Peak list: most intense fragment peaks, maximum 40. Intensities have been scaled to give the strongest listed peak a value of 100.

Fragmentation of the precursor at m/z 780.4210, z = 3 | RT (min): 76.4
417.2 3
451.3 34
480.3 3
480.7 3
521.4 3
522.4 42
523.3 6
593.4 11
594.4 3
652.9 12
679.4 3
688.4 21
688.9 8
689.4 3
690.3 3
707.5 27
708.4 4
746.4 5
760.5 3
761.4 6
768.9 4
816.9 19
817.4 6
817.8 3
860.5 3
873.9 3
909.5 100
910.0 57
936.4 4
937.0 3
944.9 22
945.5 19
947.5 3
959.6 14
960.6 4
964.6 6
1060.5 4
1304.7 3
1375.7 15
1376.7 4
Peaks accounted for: y1 451.3, y2 522.4, y3 593.4, y4 707.5, y6 964.6, y12^2 768.9, b5 746.4, b7 860.5, b8 959.6, b9 1060.5, b11 1304.7, b11^2 652.9, b12 1375.7, b12^2 688.4, b14^2 816.9, b15^2 873.9, b16^2 909.5, b17^2 944.9, y5-17 761.4, y6-17 947.5, b12-18^2 679.4, y2+i 523.3, y3+i 594.4, y4+i 708.4, b8+i 960.6, b12+i 1376.7
Interpretation: (+304.21)-IADAAGGVTDEAWANAAK(+304.21)
Posterior probability: 99%
Modifications: a TMTpro tag on the N-terminus and a TMTpro tag on K18; Share of listed intensity explained: 76%; Backbone bonds with an ion: 11 of 17; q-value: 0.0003; Protein: 4-carboxymuconolactone decarboxylase domain/alkylhydroperoxidase AhpD family core domain protein (KY5_1100, A0A291Q3M5); Protein's organism: Streptomyces formicae; Neutral mass: 2338.241 Da; Order taken from the database: I1-A5, D10-E11, W13-A14

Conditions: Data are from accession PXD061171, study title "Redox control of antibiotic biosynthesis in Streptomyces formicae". Taxon: Streptomyces formicae. Recorded for this sample: material: whole-cell biomass; medium: SFM agar; time: 5 days growth. Protease: trypsin. Acquisition details: instrument Orbitrap Eclipse, fragmentation CID. The fragment scans are low resolution (about ±0.5 m/z).